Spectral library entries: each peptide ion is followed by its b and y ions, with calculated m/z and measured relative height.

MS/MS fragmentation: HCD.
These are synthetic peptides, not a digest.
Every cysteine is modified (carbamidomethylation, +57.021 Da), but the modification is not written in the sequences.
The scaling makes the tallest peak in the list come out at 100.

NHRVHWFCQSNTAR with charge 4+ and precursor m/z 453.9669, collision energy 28
175.119,27.0 [y1]
246.156,33.0 [y2]
252.109,6.0 [b2]
322.672,17.0 [b5^2]
347.204,63.0 [y3]
379.844,5.0 [b8^3]
408.210,5.0 [b3]
415.712,50.0 [b6^2]
422.530,4.0 [b9^3]
436.196,3.0 [y10^3]
451.540,8.0 [b10^3]
461.247,100.0 [y4]
489.246,86.0 [b7^2]
507.279,7.0 [b4]
548.279,53.0 [y5]
569.262,78.0 [b8^2]
633.291,38.0 [b9^2]
644.338,40.0 [b5]
676.337,8.0 [y6]
676.807,10.0 [b10^2]
733.828,4.0 [b11^2]
830.417,8.0 [b6]
977.485,7.0 [b7]

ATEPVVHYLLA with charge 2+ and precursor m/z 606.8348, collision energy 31
173.092,40.0 [b2]
203.139,75.0 [y2]
302.135,10.0 [b3]
449.227,4.0 [b8^2]
456.271,29.0 [y8^2]
505.769,8.0 [b9^2]
597.324,16.0 [b6]
616.345,26.0 [y5]
715.414,9.0 [y6]
734.383,6.0 [b7]
814.482,5.0 [y7]
897.446,16.0 [b8]
911.535,100.0 [y8]
1010.531,47.0 [b9]
1040.578,9.0 [y9]

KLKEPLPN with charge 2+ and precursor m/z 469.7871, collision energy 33
133.061,5.0 [y1]
230.114,100.0 [y2]
242.186,4.0 [b2]
298.692,2.0 [b5^2]
343.198,1.0 [y3]
355.234,2.0 [b6^2]
370.281,3.0 [b3]
403.760,3.0 [b7^2]
440.250,4.0 [y4]
499.324,5.0 [b4]
596.377,3.0 [b5]
697.388,4.0 [y6]
709.461,22.0 [b6]
810.472,4.0 [y7]

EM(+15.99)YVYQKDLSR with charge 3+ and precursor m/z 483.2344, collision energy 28
175.119,2.0 [y1]
262.151,4.0 [y2]
277.085,3.0 [b2]
309.682,7.0 [y5^2]
373.711,7.0 [y6^2]
375.235,10.0 [y3]
440.149,2.0 [b3]
455.243,96.0 [y7^2]
490.262,23.0 [y4]
504.777,38.0 [y8^2]
539.217,1.0 [b4]
586.309,100.0 [y9^2]
618.357,26.0 [y5]
659.827,4.0 [y10^2]
746.416,9.0 [y6]
909.479,14.0 [y7]

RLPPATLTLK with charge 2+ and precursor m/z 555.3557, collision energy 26
147.113,91.0 [y1]
260.197,55.0 [y2]
270.192,13.0 [b2]
361.245,38.0 [y3]
375.237,14.0 [b7^2]
420.763,10.0 [y8^2]
425.761,37.0 [b8^2]
535.335,11.0 [b5]
636.383,29.0 [b6]
749.467,48.0 [b7]
840.519,35.0 [y8]
850.515,96.0 [b8]
953.603,12.0 [y9]
963.599,100.0 [b9]

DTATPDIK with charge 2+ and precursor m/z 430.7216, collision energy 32
147.113,33.0 [y1]
217.082,24.0 [b2]
260.197,100.0 [y2]
288.119,5.0 [b3]
375.224,9.0 [y3]
472.277,100.0 [y4]
573.324,39.0 [y5]
644.361,52.0 [y6]

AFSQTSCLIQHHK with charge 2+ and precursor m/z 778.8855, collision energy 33
147.113,15.0 [y1]
219.113,89.0 [b2]
284.172,79.0 [y2]
306.145,20.0 [b3]
421.231,74.0 [y3]
434.203,9.0 [b4]
468.248,3.0 [y7^2]
511.764,10.0 [y8^2]
535.251,15.0 [b5]
549.289,59.0 [y4]
562.287,24.0 [y9^2]
622.283,4.0 [b6]
626.317,14.0 [y10^2]
662.373,49.0 [y5]
669.833,91.0 [y11^2]
705.833,4.0 [b12^2]
743.367,20.0 [y12^2]
775.457,33.0 [y6]
782.314,4.0 [b7]
895.398,6.0 [b8]
935.488,45.0 [y7]
1008.482,5.0 [b9]
1022.520,100.0 [y8]
1123.568,99.0 [y9]
1251.626,10.0 [y10]
1273.599,8.0 [b11]
1338.658,34.0 [y11]
1410.658,3.0 [b12]

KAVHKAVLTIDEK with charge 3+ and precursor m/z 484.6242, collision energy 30
147.113,31.4 [y1]
200.139,5.9 [b2]
276.155,100.0 [y2]
282.684,33.4 [b5^2]
299.208,13.7 [b3]
318.203,23.5 [b6^2]
367.737,29.4 [b7^2]
391.182,31.4 [y3]
424.279,21.6 [b8^2]
436.267,51.0 [b4]
474.803,19.6 [b9^2]
504.266,33.4 [y4]
508.803,5.9 [y9^2]
531.345,7.8 [b10^2]
564.362,7.8 [b5]
577.332,35.3 [y10^2]
588.859,51.0 [b11^2]
605.314,94.2 [y5]
626.867,19.6 [y11^2]
635.399,17.7 [b6]
653.380,11.8 [b12^2]
662.385,70.6 [y12^2]
718.398,76.5 [y6]
734.467,9.8 [b7]
817.467,47.1 [y7]
888.504,45.1 [y8]
1016.599,15.7 [y9]

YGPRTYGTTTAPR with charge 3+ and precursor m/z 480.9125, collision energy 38
175.119,31.0 [y1]
221.092,11.0 [b2]
272.172,45.0 [y2]
343.209,53.0 [y3]
444.257,100.0 [y4]
474.246,7.0 [b4]
545.304,59.0 [y5]
562.296,4.0 [y10^2]
575.294,20.0 [b5]
610.823,26.0 [y11^2]
639.333,45.0 [y12^2]
646.352,10.0 [y6]
703.373,20.0 [y7]
738.357,9.0 [b6]
795.378,34.0 [b7]
866.437,5.0 [y8]
896.426,8.0 [b8]
967.484,9.0 [y9]

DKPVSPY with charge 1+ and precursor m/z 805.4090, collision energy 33
182.081,6.0 [y1]
244.129,25.0 [b2]
279.134,100.0 [y2]
341.182,10.0 [b3]
366.166,98.0 [y3]
440.250,43.0 [b4]
527.282,45.0 [b5]
562.287,78.0 [y5]
690.382,7.0 [y6]

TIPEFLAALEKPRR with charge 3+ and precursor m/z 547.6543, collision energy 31
175.119,5.0 [y1]
215.139,10.0 [b2]
278.688,3.0 [y4^2]
428.273,1.0 [y3]
435.269,2.0 [y7^2]
470.788,6.0 [y8^2]
527.330,7.0 [y9^2]
556.368,2.0 [y4]
600.864,31.0 [y10^2]
665.385,15.0 [y11^2]
713.912,100.0 [y12^2]

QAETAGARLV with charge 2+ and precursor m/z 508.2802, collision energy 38
118.086,4.0 [y1]
200.103,13.0 [b2]
231.170,4.0 [y2]
329.146,7.0 [b3]
387.271,7.0 [y3]
393.199,3.0 [b8^2]
430.193,1.0 [b4]
449.741,11.0 [b9^2]
458.309,11.0 [y4]
515.330,100.0 [y5]
586.367,75.0 [y6]
687.415,71.0 [y7]
816.457,61.0 [y8]
887.495,21.0 [y9]